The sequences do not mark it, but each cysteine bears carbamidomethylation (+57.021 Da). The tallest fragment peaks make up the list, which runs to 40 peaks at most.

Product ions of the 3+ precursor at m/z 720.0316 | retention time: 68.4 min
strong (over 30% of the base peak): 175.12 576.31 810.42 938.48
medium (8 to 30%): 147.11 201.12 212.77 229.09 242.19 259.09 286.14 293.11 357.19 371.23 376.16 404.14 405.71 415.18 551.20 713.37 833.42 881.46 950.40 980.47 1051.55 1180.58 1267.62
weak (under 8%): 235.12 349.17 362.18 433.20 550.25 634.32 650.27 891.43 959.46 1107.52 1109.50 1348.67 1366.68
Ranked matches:
#1 IKEEYEVSELGAPHGSASVR (high)
Formula: C93H148N26O33 | Calculated mass: 2157.0702 Da | Mass error: +1.3 ppm | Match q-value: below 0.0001 | Observed mass: 2157.073 Da
Labelled peaks:
175.12  y1
576.31  y6
713.37  y7
357.19  y7^2
810.42  y8
405.71  y8^2
881.46  y9
938.48  y10
1051.55  y11
1267.62  y13
634.32  y13^2
1366.68  y14
242.19  b2
371.23  b3
891.43  b7
1107.52  b9
1348.67  b12
235.12  int PH
259.09  int EE
293.11  int EY
550.25  int KEEY
551.20  int EEYE

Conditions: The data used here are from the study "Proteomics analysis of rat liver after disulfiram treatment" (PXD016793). The sample was sourced from Rattus norvegicus. Recorded for this sample: strain: Sprague-Dawley; material: liver; treatment: disulfiram; dose: 100 mg/kg body weight; medium: standard diet; time: 12 weeks. The proteins underwent trypsin digestion. For these measurements the instrument was Q Exactive and fragmentation was done by HCD.